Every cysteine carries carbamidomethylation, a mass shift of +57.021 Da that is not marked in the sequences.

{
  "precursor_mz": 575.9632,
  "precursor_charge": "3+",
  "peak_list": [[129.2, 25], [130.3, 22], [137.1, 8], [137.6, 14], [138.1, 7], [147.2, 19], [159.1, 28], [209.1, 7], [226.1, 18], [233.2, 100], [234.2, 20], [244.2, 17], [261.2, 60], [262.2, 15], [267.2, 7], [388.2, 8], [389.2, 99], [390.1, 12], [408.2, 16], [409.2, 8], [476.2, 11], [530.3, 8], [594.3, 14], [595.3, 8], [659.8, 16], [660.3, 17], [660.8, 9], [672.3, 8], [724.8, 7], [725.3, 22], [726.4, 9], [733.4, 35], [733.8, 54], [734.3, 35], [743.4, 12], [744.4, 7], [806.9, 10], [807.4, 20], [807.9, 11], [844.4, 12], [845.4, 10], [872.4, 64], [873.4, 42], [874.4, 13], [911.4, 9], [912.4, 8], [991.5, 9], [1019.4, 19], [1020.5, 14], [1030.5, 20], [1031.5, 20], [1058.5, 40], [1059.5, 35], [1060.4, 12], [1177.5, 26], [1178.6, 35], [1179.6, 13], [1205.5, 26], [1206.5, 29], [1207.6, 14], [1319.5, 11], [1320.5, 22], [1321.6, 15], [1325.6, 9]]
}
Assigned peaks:
mz,ion
147.2,y1
594.3,y4
807.4,y13^2
129.2,y1-H2O
233.2,a2
244.2,y2-NH3 or b2-NH3
261.2,y2 or b2
408.2,y3 or b3
659.8,y11^2 or b11^2
733.4,y12^2 or b12^2
159.1,Imm-W
Peptide call: LFFGDRPVAEWFNK (prob. 0.99)
Mods: none | Formula: C84H116N20O20 | Theoretical neutral mass: 1724.8675 Da | Matched intensity: 26% | Cleavages seen: 3 of 13 | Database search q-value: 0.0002 | Protein: Nitrogenase-associated protein (Tery_3773, Q10Y53) | Residues: 46-59 | Protein's organism: Trichodesmium erythraeum | Stretches of unproven order: F2-E10, W11-N13

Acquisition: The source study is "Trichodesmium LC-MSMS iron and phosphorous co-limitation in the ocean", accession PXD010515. The sample derives from Trichodesmium erythraeum IMS101. Recorded for this sample: strain: IMS101. Enzyme used for proteolysis: trypsin. Instrument for these spectra: Orbitrap Fusion. Fragments were measured at unit resolution, so match them within 0.5 m/z.